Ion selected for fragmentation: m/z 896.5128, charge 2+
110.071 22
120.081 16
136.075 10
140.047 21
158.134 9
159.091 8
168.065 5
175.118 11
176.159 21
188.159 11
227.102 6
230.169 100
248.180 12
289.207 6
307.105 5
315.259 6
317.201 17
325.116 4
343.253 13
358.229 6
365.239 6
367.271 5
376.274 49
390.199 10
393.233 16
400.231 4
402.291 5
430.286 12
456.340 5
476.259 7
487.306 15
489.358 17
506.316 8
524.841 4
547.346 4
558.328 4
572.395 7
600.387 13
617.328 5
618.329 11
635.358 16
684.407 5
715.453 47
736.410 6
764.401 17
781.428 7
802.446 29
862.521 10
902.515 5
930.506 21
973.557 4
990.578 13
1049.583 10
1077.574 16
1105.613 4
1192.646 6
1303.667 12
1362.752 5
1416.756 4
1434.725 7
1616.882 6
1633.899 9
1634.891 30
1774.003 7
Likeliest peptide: [TMT6plex]-SLGLSDQFPEIK[TMT6plex]
Conf.: 99%
Modified residues: a TMT 6/10/11-plex tag on the N-terminus and a TMT 6/10/11-plex tag on K12
Elemental formula: C76[13C]8H136N16[15N]2O24
Intensity explained: 55%
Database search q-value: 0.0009
Source protein: Pyruvate carboxylase (NEMVEDRAFT_v1g159334, A7RIZ0)
Location: 838-849
Precursor neutral mass: 1791.011 Da
Order taken from the database: P9-E10
Assigned peaks:
mz,ion
376.274,y1
489.358,y2
715.453,y4
862.521,y5
990.578,y6
1105.613,y7
1192.646,y8
1362.752,y10
317.201,b1
430.286,b2
487.306,b3
600.387,b4
802.446,b6
930.506,b7
1077.574,b8
1303.667,b10
1416.756,b11
973.557,y6-NH3
289.207,a1
402.291,a2
572.395,a4
902.515,a7
1049.583,a8
120.081,F immonium
230.169,whole tag

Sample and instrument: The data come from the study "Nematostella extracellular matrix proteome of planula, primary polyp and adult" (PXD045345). Origin (species): Nematostella vectensis. Experimental condition: material: decellularized mesoglea (extracellular matrix). The protease used was trypsin. Data were collected on Q Exactive.